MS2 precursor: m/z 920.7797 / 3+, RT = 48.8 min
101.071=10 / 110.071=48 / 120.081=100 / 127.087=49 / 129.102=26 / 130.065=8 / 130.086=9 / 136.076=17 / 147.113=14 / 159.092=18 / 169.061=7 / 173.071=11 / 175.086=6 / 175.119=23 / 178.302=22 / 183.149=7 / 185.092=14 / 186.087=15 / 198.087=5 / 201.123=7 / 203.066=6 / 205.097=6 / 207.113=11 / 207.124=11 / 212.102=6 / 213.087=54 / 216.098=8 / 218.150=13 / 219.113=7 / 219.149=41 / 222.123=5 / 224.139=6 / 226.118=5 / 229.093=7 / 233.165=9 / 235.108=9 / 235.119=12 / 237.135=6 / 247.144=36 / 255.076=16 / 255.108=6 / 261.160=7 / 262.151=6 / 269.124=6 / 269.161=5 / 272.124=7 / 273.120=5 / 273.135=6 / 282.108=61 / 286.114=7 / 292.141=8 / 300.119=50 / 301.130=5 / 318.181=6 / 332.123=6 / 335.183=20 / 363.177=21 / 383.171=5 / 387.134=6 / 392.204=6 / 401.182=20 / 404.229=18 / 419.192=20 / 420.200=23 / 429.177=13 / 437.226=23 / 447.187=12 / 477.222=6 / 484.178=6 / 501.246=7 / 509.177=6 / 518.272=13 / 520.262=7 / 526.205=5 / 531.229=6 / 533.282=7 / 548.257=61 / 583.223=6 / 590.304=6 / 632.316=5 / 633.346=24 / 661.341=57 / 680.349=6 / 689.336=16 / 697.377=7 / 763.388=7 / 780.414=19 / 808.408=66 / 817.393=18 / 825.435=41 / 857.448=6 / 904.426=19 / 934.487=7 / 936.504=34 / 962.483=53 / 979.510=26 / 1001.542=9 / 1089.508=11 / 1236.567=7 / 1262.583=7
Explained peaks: no ion series assigned
Best hit: none found

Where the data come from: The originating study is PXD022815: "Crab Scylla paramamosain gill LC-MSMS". This sample is of Scylla paramamosain origin. Cleavage enzyme: trypsin. The spectra come from Orbitrap Fusion Lumos, and fragmentation was by HCD.